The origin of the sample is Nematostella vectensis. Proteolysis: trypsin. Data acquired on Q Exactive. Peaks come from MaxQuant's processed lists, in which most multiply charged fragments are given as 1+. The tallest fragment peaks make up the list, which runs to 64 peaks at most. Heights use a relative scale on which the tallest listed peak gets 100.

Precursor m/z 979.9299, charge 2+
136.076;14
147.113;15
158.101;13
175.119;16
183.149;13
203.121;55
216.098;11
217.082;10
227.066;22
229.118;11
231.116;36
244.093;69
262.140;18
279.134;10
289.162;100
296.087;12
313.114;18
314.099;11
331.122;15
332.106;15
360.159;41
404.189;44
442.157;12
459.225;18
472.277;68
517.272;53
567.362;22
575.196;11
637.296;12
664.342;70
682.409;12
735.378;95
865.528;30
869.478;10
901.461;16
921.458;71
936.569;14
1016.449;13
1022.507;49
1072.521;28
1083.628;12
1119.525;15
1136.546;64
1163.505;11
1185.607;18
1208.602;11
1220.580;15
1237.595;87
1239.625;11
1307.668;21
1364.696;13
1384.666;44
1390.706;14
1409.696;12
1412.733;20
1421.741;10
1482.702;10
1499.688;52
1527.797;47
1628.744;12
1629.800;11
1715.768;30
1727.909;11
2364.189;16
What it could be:
1) DQSEDFTNTWAFLDNR 99%
Modifications: none | Formula: C85H119N23O31 | Theoretical neutral mass: 1957.8442 Da | Precursor error: +0.5 ppm | Bond coverage: 14 of 15 | Organism: Nematostella vectensis | Precursor neutral mass: 1957.845 Da
Fragment assignments:
ion	m/z
y1+	175.119
y2+	289.162
y3+	404.189
y4+	517.272
y5+	664.342
y6+	735.378
y7+	921.458
y8+	1022.507
y9+	1136.546
y10+	1237.595
y11+	1384.666
y12+	1499.688
y13+	1628.744
y14+	1715.768
b2+	244.093
b3+	331.122
b5+	575.196
y9-NH3+	1119.525
y10-NH3+	1220.580
b2-NH3+	227.066
b3-H2O+	313.114
b3-NH3+	314.099
b4-H2O+	442.157
a2+	216.098
int. SE	217.082
int. LD	229.118